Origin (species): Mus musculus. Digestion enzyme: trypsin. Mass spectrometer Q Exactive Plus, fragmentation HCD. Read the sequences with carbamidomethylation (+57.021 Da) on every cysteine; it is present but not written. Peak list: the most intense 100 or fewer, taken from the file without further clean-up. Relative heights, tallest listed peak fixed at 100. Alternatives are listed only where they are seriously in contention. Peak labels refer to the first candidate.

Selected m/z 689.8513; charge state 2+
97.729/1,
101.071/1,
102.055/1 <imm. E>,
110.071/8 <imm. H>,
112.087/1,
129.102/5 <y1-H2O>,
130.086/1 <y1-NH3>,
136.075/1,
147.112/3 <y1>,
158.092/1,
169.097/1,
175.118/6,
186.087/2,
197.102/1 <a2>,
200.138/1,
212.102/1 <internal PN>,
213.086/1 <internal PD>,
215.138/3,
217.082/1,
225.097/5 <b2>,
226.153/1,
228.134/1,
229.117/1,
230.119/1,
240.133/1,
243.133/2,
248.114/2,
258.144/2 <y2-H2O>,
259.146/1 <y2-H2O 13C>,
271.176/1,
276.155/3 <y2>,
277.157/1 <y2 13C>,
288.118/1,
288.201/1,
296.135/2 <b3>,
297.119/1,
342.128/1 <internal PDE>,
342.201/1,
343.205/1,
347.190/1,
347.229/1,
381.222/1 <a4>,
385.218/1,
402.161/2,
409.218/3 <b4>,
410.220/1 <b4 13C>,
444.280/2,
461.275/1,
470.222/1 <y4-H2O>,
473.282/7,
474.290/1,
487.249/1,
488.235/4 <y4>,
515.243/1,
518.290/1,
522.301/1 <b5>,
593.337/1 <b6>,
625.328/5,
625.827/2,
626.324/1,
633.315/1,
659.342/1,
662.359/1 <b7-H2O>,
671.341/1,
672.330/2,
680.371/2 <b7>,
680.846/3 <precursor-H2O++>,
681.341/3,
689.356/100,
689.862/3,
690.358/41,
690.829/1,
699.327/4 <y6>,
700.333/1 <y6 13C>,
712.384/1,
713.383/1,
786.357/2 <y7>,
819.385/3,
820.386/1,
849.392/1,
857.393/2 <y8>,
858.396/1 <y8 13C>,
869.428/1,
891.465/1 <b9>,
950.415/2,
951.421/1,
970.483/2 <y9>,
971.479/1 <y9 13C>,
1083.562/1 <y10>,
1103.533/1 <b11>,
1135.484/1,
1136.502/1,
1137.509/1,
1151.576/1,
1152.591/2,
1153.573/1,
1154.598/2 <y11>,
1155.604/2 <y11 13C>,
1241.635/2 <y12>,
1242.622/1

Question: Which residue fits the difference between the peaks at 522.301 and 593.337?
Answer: The gap is 71.036, which matches alanine (A), residue mass 71.037.

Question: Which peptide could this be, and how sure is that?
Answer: HSAILASPNPDEK
Conf.: high

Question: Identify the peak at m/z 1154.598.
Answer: m/z 1154.598 is due to y11, that is, the last 11 residues (AILASPNPDEK), charge 1+.

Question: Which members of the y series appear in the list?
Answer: y1, y2, y4, y6, y7, y8, y9, y10, y11 and y12.

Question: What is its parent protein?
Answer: Syntaxin-1A (Stx1a, O35526), residues 58 to 70.